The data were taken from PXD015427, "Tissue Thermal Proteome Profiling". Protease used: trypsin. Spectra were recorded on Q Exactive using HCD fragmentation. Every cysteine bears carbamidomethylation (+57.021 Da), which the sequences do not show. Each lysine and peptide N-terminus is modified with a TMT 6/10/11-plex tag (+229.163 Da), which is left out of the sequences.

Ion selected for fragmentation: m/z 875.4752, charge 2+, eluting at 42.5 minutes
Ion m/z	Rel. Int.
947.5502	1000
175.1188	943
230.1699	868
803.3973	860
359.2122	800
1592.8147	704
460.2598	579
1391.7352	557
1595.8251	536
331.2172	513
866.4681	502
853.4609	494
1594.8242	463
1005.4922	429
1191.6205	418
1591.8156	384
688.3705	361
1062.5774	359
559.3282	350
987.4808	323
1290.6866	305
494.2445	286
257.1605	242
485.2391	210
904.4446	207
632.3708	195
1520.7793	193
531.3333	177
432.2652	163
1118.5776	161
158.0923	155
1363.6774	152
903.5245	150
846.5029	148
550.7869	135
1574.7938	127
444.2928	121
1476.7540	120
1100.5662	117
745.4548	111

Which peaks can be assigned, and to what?
175.1188 is y_1 +R | 444.2928 is y_4 +GLV | 632.3708 is y_6 +ST | 745.4548 is y_7 +I | 846.5029 is y_8 +T | 947.5502 is y_9 +T | 1062.5774 is y_10 +D | 1191.6205 is y_11 +E | 1290.6866 is y_12 +V | 1391.7352 is y_13 +T | 359.2122 is b_1 +E | 460.2598 is b_2 +T | 559.3282 is b_3 +V | 688.3705 is b_4 +E | 803.3973 is b_5 +D | 904.4446 is b_6 +T | 1005.4922 is b_7 +T | 1118.5776 is b_8 +I | 1363.6774 is b_11 +STG | 1476.7540 is b_12 +L | 158.0923 is y_1-NH3 | 257.1605 is y_2-NH3 | 987.4808 is b_7-H2O | 1100.5662 is b_8-H2O | 331.2172 is a_1 | 432.2652 is a_2 | 531.3333 is a_3 | 866.4681 is p-H2O++ | 230.1699 is whole tag

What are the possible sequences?
ETVEDTTISTGLVR
P(correct): 99%
Close rivals: none in contention

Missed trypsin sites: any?
None present.